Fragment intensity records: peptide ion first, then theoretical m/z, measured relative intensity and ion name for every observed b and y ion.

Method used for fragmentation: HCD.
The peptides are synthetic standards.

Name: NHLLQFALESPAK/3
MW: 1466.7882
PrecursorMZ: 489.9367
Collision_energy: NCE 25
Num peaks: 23
147.113 8 y1
218.150 2 y2
252.109 7 b2
303.672 18 b5(2+)
315.203 17 y3
322.684 11 y6(2+)
358.203 4 y7(2+)
365.193 16 b3
377.206 12 b6(2+)
402.235 28 y4
412.724 15 b7(2+)
431.737 3 y8(2+)
469.266 2 b8(2+)
478.277 26 b4
531.277 52 y5
606.336 69 b5
644.361 100 y6
677.380 22 y12(2+)
715.398 43 y7
753.404 41 b6
824.441 23 b7
862.467 24 y8
937.525 2 b8

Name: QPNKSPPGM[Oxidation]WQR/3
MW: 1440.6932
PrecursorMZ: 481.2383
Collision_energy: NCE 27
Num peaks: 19
175.119 12 y1
226.119 10 b2
245.132 5 y3(2+)
303.178 15 y2
318.650 7 y4(2+)
340.162 3 b3
395.687 30 y6(2+)
444.213 100 y7(2+)
487.729 9 y8(2+)
489.257 61 y3
551.777 6 y9(2+)
608.798 13 y10(2+)
634.298 7 b11(2+)
636.292 26 y4
657.325 6 y11(2+)
693.314 56 y5
790.366 94 y6
887.419 14 y7
974.451 3 y8

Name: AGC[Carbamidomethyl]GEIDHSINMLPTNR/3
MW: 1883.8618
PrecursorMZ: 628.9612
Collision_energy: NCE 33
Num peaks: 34
129.066 6 b2
175.119 7 y1
244.135 12 y4(2+)
289.096 10 b3
300.677 1 y5(2+)
346.118 1 b4
390.210 5 y3
464.185 1 b9(2+)
475.161 1 b5
487.262 100 y4
520.727 1 b10(2+)
577.748 7 b11(2+)
588.245 1 b6
591.806 6 y10(2+)
600.346 15 y5
643.269 2 b12(2+)
649.320 3 y11(2+)
705.862 4 y12(2+)
731.387 9 y6
770.383 2 y13(2+)
798.894 16 y14(2+)
840.331 1 b8
845.430 15 y7
878.909 4 y15(2+)
907.420 4 y16(2+)
927.362 3 b9
958.514 5 y8
1040.447 2 b10
1045.546 7 y9
1154.490 6 b11
1182.605 2 y10
1285.530 4 b12
1297.632 1 y11
1398.614 1 b13

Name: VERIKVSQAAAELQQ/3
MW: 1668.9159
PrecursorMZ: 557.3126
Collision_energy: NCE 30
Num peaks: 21
147.076 99 y1
229.118 3 b2
275.135 5 y2
385.219 8 b3
470.782 1 b8(2+)
498.303 9 b4
506.301 6 b9(2+)
541.819 16 b10(2+)
577.338 22 b11(2+)
626.398 4 b5
641.859 100 b12(2+)
698.401 37 b13(2+)
725.467 7 b6
762.431 20 b14(2+)
812.499 2 b7
940.557 5 b8
1011.595 5 b9
1082.632 3 b10
1153.669 2 b11
1282.711 3 b12
1395.795 1 b13